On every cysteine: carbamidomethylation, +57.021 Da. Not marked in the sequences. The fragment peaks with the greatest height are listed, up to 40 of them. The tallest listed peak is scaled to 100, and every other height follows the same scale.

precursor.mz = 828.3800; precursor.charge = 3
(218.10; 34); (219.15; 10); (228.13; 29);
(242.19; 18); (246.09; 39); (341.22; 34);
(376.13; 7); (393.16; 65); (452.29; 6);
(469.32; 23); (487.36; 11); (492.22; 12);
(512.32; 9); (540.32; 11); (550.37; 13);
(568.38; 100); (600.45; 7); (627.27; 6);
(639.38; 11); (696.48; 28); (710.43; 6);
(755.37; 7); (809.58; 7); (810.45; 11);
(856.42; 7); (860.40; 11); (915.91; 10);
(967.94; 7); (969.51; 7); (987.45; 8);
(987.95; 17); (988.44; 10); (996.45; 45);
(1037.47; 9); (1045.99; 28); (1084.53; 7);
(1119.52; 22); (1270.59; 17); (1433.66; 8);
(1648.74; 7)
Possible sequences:
- NMFVGSQATNYGEDLTKNHDEL (prob. 99%)
Modified residues: none; Theoretical neutral mass: 2482.1071 Da; Error: +4.5 ppm; Backbone bonds with an ion: 13 of 21; From protein: Reticulocalbin-1 (RCN1, Q15293); Location: 310-331; Precursor neutral mass: 2482.118 Da; Residues the ladder does not order: N1-M2, S6-Q7, T9-N10, G12-E13, N18-L22
Explained peaks:
(218.10; 34) <a(2)>; (219.15; 10) <none>; (228.13; 29) <none>;
(242.19; 18) <none>; (246.09; 39) <b(2)>; (341.22; 34) <none>;
(376.13; 7) <b(3)-NH3>; (393.16; 65) <b(3)>; (452.29; 6) <none>;
(469.32; 23) <none>; (487.36; 11) <none>; (492.22; 12) <none>;
(512.32; 9) <none>; (540.32; 11) <none>; (550.37; 13) <none>;
(568.38; 100) <none>; (600.45; 7) <none>; (627.27; 6) <y(5)>;
(639.38; 11) <none>; (696.48; 28) <none>; (710.43; 6) <none>;
(755.37; 7) <y(6)>; (809.58; 7) <none>; (810.45; 11) <none>;
(856.42; 7) <y(7)>; (860.40; 11) <y(15) 2+>; (915.91; 10) <y(16)-NH3 2+>;
(967.94; 7) <y(17) 2+>; (969.51; 7) <y(8)>; (987.45; 8) <y(18)-H2O 2+>;
(987.95; 17) <y(18)-H2O 2+ M+1>; (988.44; 10) <none>; (996.45; 45) <y(18) 2+>;
(1037.47; 9) <y(19)-NH3 2+>; (1045.99; 28) <y(19) 2+>; (1084.53; 7) <y(9)>;
(1119.52; 22) <y(20) 2+>; (1270.59; 17) <y(11)>; (1433.66; 8) <y(12)>;
(1648.74; 7) <y(14)>

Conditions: Taxonomy: Homo sapiens. Sample details: material: glioblastoma cell line cells. Ions fragmented via HCD.